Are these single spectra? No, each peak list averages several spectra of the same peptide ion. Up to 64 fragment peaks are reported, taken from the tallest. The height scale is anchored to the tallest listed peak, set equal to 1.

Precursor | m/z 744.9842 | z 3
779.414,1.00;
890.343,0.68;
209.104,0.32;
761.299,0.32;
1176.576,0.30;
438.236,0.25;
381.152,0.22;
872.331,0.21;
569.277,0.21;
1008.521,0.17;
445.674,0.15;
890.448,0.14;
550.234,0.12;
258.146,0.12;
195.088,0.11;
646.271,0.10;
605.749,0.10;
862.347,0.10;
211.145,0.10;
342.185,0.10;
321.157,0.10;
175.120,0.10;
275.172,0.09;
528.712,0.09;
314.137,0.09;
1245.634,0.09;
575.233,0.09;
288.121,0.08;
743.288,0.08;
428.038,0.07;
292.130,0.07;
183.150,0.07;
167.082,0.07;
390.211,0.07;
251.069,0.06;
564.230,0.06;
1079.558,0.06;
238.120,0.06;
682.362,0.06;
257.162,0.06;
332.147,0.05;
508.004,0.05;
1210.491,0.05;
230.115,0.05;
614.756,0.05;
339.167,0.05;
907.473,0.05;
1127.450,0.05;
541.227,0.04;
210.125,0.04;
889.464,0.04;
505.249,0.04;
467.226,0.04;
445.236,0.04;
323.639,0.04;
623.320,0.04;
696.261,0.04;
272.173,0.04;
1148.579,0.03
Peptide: HGHNEADEPS[+79.9663]ATQPLMYQK (0.99)
PTMs: phosphorylation on S10 | Formula: C91H138N27O35PS | Explained intensity: 76% | Source protein: 2-oxoglutarate dehydrogenase E1 component (sucA, P0AFG3) | Order not shown by the fragments: H1-G2, N4-E5, P9-S10, Q18-K19
Identified fragments: 275.172 y2 +QK | 438.236 y3 +Y | 569.277 y4 +M | 682.362 y5 +L | 779.414 y6 +P | 390.211 y6(2+) | 907.473 y7 +Q | 1008.521 y8 +T | 1079.558 y9 +A | 195.088 b2 +HG | 332.147 b3 +H | 575.233 b5 +NE | 288.121 b5(2+) | 646.271 b6 +A | 323.639 b6(2+) | 761.299 b7 +D | 381.152 b7(2+) | 890.343 b8 +E | 445.674 b8(2+) | 257.162 y2-H2O | 258.146 y2-NH3 | 890.448 y7-NH3 | 1148.579 y10-H3PO4 | 1245.634 y11-H3PO4 | 623.320 y11-H3PO4(2+) | 314.137 b3-H2O | 743.288 b7-H2O | 872.331 b8-H2O | 528.712 b10-H3PO4(2+) | 1127.450 b11-H3PO4 | 564.230 b11-H3PO4(2+) | 614.756 b12-H3PO4(2+) | 862.347 a8 | 183.150 int PL-CO | 211.145 int PL | 230.115 int TQ | 292.130 int YQ | 342.185 int PLM | 505.249 int PLMY

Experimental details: Sample from Escherichia coli. Fragmentation was done with HCD.